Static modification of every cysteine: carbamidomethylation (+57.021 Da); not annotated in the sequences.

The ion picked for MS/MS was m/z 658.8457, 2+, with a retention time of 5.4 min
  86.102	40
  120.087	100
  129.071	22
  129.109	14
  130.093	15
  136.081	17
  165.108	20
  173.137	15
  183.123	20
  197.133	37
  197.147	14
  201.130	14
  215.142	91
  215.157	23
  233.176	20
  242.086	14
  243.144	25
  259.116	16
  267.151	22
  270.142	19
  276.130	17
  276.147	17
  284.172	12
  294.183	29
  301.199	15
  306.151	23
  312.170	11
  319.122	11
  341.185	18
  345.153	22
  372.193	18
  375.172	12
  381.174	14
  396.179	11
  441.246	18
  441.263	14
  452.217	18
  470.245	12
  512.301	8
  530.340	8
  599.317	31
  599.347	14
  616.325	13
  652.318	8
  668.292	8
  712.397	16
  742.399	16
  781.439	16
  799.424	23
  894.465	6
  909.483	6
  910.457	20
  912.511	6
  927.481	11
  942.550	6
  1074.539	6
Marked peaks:
| m/z | ion |
|---|---|
| 294.183 | y_2 |
| 441.246 | y_3 |
| 599.317 | y_5 |
| 712.397 | y_6 |
| 799.424 | y_7 |
| 927.481 | y_8 |
| 1074.539 | y_9 |
| 781.439 | y_7-H2O |
| 909.483 | y_8-H2O |
| 910.457 | y_8-NH3 |
| 372.193 | b_3-H2O |
| 215.142 | a_2 |
Peptide call: EIFQSISAFFK
Posterior probability: 0.99
Other candidates: none
Chemical formula: C64H93N13O17
Theoretical neutral mass: 1315.6812 Da
Precursor mass error: -3.3 ppm
Backbone bonds with an ion: 7 of 10
Neutral mass: 1315.677 Da

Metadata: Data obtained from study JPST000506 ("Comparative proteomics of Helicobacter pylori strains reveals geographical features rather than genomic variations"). The sample: organism: Helicobacter pylori. Cleaved with trypsin.